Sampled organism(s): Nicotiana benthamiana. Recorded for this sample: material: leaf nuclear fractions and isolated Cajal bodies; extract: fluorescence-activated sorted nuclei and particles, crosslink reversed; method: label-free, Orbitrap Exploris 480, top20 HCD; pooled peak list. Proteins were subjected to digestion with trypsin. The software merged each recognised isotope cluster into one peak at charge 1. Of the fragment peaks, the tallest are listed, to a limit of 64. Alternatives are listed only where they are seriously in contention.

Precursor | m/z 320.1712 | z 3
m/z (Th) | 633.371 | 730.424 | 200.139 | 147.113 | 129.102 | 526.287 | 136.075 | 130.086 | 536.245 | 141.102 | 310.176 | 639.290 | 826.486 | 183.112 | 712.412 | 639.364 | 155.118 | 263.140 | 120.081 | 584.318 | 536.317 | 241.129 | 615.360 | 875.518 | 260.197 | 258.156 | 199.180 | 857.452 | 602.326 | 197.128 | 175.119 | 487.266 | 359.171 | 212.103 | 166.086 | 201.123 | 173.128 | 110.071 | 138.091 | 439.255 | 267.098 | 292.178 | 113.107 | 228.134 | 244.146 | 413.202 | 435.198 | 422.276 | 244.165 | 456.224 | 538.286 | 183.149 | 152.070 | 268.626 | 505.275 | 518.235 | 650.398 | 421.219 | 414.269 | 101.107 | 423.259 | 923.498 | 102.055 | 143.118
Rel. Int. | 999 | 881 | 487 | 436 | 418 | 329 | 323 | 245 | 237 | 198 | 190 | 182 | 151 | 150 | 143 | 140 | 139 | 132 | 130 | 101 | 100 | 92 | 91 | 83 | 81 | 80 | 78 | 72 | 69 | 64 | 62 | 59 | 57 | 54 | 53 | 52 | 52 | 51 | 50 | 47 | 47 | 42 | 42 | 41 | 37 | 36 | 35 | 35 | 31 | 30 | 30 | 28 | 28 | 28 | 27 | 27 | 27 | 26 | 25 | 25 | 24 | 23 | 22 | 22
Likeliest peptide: TRYDIYK - firm
PTMs: none | Monoisotopic mass: 957.4920 Da | Mass error: -0.2 ppm | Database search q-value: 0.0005 | Residues whose order the peaks leave open: none
Matched peaks: imm. K 101.107 | y1-H2O 129.102 | y1-NH3 130.086 | imm. Y 136.075 | y1 147.113 | b2-NH3 241.129 | b2 258.156 | b4^2 268.626 | y2 310.176 | b3 421.219 | y3 423.259 | int(RYD) 435.198 | b4-H2O 518.235 | b4 536.245 | y4 538.286 | y6 857.452